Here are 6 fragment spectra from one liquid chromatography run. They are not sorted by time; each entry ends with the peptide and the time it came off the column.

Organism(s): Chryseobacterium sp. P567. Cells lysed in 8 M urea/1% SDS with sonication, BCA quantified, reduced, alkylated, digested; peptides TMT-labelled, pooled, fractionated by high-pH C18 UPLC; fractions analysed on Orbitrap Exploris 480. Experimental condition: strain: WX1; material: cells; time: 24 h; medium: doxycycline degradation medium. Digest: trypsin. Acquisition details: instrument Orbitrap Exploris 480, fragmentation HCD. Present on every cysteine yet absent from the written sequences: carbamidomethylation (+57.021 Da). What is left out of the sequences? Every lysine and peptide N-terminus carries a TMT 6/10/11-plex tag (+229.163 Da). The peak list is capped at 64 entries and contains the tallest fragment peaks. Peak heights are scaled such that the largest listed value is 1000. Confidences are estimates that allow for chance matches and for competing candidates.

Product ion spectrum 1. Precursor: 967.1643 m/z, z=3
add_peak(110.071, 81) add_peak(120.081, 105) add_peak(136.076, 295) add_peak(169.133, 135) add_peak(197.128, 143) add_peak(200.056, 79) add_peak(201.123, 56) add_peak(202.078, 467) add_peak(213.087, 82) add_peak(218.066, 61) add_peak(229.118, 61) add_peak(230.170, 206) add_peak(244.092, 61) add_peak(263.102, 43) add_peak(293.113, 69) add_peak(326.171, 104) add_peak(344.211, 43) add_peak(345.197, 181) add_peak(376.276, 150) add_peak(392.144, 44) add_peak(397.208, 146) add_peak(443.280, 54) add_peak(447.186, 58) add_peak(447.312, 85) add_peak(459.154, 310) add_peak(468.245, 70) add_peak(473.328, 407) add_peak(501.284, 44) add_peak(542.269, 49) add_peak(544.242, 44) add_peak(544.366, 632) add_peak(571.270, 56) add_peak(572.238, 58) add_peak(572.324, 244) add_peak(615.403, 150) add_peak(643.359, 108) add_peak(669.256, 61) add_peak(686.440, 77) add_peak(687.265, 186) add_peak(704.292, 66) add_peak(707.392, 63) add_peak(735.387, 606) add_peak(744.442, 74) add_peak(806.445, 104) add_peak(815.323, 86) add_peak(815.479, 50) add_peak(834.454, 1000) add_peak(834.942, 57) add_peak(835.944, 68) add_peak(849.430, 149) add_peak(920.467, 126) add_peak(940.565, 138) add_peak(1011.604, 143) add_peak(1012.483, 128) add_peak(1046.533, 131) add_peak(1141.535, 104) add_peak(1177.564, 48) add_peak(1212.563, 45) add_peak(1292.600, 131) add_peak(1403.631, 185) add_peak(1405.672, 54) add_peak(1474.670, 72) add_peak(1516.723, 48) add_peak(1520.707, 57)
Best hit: NVEYNYEFDIVSDAPVEAAPAK
Confidence in the match: near certain, 99%
Fragment ions:
y1 376.276
y2 447.312
y3 544.366
y4 615.403
y5 686.440
y6 815.479
y8 1011.604
y14++ 806.445
b1 344.211
b2 443.280
b3 572.324
b4 735.387
b5 849.430
b7 1141.535
b9 1403.631
b10 1516.723
a4 707.392
internal-PVE 326.171
internal-EFD 392.144
internal-APVE 397.208
internal-PVEAA 468.245
F immonium 120.081
Y immonium 136.076
whole tag 230.170
Recorded at 38.4 min

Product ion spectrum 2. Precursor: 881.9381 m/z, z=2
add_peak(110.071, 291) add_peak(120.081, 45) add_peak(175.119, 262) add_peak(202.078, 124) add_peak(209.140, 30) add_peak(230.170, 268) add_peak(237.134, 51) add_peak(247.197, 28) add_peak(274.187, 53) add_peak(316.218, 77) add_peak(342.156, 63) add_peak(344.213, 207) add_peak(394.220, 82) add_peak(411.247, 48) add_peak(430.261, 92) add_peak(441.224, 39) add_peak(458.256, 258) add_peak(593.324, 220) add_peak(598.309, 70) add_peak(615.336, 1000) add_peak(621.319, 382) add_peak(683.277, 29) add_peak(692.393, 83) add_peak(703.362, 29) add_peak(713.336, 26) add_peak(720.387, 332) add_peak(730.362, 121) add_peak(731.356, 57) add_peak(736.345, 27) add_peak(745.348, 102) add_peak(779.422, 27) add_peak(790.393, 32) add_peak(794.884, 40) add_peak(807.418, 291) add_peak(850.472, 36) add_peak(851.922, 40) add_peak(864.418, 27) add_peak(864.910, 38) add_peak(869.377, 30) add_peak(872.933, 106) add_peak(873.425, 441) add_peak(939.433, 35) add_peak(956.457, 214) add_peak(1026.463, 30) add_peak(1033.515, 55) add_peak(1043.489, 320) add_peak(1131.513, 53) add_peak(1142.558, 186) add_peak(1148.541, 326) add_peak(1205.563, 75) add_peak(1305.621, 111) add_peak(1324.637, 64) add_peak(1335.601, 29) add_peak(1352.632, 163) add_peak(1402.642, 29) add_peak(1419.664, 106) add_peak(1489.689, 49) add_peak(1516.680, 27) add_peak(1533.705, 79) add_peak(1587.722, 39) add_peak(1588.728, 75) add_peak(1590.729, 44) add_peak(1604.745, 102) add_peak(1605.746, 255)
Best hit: NNYVSPEDGFHVR
Confidence in the match: near certain, 99%
Fragment ions:
y1 175.119
y2 274.187
y3 411.247
y5 615.336
y6 730.362
y8 956.457
y9 1043.489
y10 1142.558
y11 1305.621
y12 1419.664
b1 344.213
b2 458.256
b3 621.319
b4 720.387
b5 807.418
b7 1033.515
b8 1148.541
b9 1205.563
b10 1352.632
b11 1489.689
b11++ 745.348
b12++ 794.884
y3-NH3 394.220
y5-NH3 598.309
y6-NH3 713.336
y8-NH3 939.433
y9-NH3 1026.463
y12-NH3 1402.642
b2-NH3 441.224
b4-NH3 703.362
b5-NH3 790.393
b8-NH3 1131.513
b10-NH3 1335.601
b11-H2O++ 736.345
a1 316.218
a2 430.261
a3 593.324
a4 692.393
a5 779.422
a10 1324.637
parent-H2O++ 872.933
parent-NH3++ 873.425
internal-HV-CO 209.140
internal-HV 237.134
internal-GFH 342.156
internal-PEDGFH 683.277
H immonium 110.071
F immonium 120.081
whole tag 230.170
Recorded at 23.7 min

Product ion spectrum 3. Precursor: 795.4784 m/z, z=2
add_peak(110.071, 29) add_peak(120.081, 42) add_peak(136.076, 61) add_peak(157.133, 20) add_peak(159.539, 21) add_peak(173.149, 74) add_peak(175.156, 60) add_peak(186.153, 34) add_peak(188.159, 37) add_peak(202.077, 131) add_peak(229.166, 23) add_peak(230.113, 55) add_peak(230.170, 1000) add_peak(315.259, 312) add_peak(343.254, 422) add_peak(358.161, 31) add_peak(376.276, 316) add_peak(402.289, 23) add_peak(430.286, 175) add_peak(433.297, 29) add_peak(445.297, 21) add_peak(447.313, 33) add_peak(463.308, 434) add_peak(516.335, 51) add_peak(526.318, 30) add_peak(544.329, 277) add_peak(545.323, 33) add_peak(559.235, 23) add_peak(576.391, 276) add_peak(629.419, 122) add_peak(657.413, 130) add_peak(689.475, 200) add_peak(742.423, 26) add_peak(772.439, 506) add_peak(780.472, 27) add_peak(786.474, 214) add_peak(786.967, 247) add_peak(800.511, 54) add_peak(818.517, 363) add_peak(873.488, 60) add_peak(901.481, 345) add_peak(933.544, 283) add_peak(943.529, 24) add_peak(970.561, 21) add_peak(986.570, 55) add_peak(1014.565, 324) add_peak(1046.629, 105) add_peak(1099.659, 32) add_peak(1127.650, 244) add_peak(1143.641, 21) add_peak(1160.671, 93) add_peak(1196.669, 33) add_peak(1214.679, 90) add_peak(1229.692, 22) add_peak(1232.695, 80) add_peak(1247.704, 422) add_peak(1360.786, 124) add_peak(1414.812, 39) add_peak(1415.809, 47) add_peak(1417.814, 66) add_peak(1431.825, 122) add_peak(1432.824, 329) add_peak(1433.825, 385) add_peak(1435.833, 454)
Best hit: ISNIDELLSK
Confidence in the match: near certain, 99%
Fragment ions:
y1 376.276
y2 463.308
y3 576.391
y4 689.475
y5 818.517
y6 933.544
y7 1046.629
y8 1160.671
y9 1247.704
b1 343.254
b2 430.286
b3 544.329
b4 657.413
b5 772.439
b6 901.481
b7 1014.565
b8 1127.650
b9 1214.679
y2-H2O 445.297
y5-H2O 800.511
y8-NH3 1143.641
y9-H2O 1229.692
b3-H2O 526.318
b9-H2O 1196.669
a1 315.259
a2 402.289
a3 516.335
a4 629.419
a6 873.488
a7 986.570
a8 1099.659
parent-H2O++ 786.474
parent-NH3++ 786.967
internal-IDE 358.161
whole tag 230.170
Recorded at 40.7 min

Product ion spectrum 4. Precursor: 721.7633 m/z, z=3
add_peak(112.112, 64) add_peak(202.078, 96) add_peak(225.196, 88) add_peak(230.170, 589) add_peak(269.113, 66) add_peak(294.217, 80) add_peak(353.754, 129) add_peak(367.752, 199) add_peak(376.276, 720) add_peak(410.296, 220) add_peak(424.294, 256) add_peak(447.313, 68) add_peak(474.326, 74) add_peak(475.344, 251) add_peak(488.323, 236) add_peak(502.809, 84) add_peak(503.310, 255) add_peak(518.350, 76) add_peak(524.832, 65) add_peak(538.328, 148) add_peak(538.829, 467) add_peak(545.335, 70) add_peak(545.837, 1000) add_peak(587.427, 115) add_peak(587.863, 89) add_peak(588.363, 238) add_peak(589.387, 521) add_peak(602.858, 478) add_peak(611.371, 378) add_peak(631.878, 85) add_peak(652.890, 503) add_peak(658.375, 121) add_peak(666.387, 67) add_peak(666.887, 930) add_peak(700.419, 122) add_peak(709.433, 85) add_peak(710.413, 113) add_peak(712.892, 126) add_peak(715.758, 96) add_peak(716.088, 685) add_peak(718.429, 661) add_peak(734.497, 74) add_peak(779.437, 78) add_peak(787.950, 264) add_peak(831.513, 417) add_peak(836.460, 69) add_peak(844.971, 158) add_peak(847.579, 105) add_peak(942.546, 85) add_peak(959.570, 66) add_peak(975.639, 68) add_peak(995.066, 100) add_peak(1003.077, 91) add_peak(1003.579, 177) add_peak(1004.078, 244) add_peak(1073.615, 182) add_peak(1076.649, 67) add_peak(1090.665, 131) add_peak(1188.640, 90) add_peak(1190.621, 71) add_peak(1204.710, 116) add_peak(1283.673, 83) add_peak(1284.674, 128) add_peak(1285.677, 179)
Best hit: KFIQDNQLENVK
Confidence in the match: near certain, 99%
Fragment ions:
y1 376.276
y2 475.344
y3 589.387
y4 718.429
y5 831.513
y6 959.570
y7 1073.615
y8 1188.640
b1 587.427
b1++ 294.217
b2 734.497
b2++ 367.752
b3 847.579
b3++ 424.294
b4 975.639
b4++ 488.323
b5 1090.665
b5++ 545.837
b6 1204.710
b6++ 602.858
b7++ 666.887
b9++ 787.950
b10++ 844.971
y4-H2O 700.419
y6-NH3 942.546
b7-NH3++ 658.375
b9-NH3++ 779.437
b10-NH3++ 836.460
parent-H2O+++ 715.758
parent-NH3+++ 716.088
whole tag 230.170
Recorded at 29.8 min

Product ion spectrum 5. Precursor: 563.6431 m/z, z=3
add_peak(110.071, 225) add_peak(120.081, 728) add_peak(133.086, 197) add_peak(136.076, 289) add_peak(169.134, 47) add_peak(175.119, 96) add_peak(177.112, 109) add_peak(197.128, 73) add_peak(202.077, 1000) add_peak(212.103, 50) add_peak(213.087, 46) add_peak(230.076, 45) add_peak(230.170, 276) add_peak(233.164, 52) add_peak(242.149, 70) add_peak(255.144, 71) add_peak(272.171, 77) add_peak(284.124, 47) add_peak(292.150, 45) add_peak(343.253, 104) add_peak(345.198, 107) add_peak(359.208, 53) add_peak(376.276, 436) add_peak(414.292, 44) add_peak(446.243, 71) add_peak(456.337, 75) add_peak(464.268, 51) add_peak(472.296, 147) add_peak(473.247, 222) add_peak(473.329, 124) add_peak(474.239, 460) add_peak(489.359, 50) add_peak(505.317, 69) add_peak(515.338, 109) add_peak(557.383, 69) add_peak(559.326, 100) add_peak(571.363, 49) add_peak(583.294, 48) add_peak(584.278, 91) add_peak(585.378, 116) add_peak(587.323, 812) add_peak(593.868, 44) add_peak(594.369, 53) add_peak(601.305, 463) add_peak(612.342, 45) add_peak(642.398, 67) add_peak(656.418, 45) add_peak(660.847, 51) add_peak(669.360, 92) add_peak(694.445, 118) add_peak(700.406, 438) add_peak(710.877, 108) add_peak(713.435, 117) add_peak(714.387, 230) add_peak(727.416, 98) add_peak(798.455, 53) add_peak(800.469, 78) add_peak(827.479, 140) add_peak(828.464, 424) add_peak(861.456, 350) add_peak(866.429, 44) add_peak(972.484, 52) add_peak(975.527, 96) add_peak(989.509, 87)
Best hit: DEILQFIQNSPR
Confidence in the match: near certain, 99%
Fragment ions:
y1 175.119
y2 272.171
y4 473.247
y5 601.305
y6 714.387
y7 861.456
y8 989.509
b1 345.198
b2 474.239
b3 587.323
b4 700.406
b5 828.464
b6 975.527
y2-NH3 255.144
y5-H2O 583.294
y5-NH3 584.278
y5-H2O++ 292.150
y8-NH3 972.484
a2 446.243
a3 559.326
a5 800.469
internal-LQ 242.149
F immonium 120.081
whole tag 230.170
Recorded at 40.7 min

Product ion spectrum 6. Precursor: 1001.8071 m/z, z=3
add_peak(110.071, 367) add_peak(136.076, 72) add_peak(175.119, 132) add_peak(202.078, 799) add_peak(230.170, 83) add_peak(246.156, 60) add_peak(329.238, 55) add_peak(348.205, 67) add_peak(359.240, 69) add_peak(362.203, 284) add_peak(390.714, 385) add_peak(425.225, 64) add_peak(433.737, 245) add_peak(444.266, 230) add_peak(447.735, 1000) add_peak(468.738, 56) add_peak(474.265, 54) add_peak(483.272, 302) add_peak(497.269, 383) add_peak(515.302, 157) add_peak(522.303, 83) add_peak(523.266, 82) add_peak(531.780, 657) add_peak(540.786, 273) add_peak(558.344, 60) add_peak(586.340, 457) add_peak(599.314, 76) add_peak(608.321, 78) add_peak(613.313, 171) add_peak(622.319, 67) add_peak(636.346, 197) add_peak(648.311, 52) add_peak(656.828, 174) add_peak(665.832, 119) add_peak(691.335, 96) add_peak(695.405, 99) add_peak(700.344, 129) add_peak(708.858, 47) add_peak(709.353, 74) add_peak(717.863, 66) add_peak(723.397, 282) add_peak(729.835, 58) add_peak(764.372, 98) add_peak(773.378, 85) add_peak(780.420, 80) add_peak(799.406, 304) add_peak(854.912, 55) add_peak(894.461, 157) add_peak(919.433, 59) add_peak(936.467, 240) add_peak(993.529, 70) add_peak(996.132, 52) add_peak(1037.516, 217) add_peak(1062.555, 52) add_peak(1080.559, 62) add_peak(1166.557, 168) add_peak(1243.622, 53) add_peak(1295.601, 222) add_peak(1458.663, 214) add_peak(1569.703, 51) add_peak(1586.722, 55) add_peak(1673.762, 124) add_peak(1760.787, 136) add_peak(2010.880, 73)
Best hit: VDAAHGNVSYSSQYEETHYNYLAR
Confidence in the match: near certain, 99%
Fragment ions:
y1 175.119
y2 246.156
y3 359.240
y4 522.303
y5 636.346
y6 799.406
y7 936.467
y7++ 468.738
y8 1037.516
y9 1166.557
y10 1295.601
y10++ 648.311
y11 1458.663
y11++ 729.835
y12 1586.722
y13 1673.762
y14 1760.787
y16 2010.880
b1 329.238
b2 444.266
b3 515.302
b4 586.340
b5 723.397
b5++ 362.203
b6 780.420
b6++ 390.714
b7 894.461
b7++ 447.735
b8 993.529
b8++ 497.269
b9 1080.559
b9++ 540.786
b10 1243.622
b10++ 622.319
b11++ 665.832
b12++ 709.353
b13++ 773.378
b14++ 854.912
b15++ 919.433
y12-NH3 1569.703
b9-H2O 1062.555
b9-H2O++ 531.780
b10-H2O++ 613.313
b11-H2O++ 656.828
b12-H2O++ 700.344
b13-H2O++ 764.372
a4 558.344
a5 695.405
parent-NH3+++ 996.132
H immonium 110.071
Y immonium 136.076
whole tag 230.170
Recorded at 24.6 min